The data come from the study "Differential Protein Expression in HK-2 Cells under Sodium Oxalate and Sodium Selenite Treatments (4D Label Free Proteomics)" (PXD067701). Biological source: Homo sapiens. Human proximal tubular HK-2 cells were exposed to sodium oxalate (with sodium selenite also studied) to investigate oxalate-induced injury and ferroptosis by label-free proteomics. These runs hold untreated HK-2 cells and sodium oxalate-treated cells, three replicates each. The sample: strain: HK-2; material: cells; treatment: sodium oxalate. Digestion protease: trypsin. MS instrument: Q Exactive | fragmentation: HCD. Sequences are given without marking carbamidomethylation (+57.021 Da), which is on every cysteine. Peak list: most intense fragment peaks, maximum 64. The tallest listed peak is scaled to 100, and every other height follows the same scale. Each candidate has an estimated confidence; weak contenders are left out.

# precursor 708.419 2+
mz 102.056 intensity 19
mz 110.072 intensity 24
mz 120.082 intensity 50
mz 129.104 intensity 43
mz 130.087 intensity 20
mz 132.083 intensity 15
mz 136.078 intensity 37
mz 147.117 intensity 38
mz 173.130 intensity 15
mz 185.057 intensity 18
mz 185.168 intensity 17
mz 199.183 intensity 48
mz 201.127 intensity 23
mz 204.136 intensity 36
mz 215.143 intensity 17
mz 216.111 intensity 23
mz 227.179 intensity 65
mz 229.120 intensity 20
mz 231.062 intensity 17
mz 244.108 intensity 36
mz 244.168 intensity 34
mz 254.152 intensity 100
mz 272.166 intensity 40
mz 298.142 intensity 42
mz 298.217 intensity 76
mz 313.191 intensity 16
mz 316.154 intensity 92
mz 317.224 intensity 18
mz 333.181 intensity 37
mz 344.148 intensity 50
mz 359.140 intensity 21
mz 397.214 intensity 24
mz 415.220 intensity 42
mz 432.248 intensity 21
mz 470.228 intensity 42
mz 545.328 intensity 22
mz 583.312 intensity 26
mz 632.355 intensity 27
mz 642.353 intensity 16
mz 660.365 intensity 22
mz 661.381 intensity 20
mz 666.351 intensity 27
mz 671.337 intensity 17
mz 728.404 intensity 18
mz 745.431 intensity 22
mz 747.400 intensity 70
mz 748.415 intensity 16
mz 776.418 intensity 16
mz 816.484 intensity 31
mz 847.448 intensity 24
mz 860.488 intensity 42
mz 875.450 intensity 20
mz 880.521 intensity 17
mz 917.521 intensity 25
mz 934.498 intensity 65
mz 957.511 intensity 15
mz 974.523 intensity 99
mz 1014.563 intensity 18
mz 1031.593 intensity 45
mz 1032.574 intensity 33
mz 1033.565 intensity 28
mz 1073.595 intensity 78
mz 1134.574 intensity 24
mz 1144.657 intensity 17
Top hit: GTLLNTAISEVIGK
Conf.: 0.99
Theoretical neutral mass: 1414.8031 Da | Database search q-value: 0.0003 | Organism: Homo sapiens | Neutral mass: 1414.823 Da
Explained peaks: 102.056 imm E; 129.104 y1-H2O; 130.087 y1-NH3; 204.136 y2; 244.168 a3; 254.152 b3-H2O; 272.166 b3; 317.224 y3; 545.328 y5; 583.312 b6-NH3; 632.355 y6; 745.431 y7; 816.484 y8; 917.521 y9; 1014.563 y10-NH3; 1031.593 y10; 1144.657 y11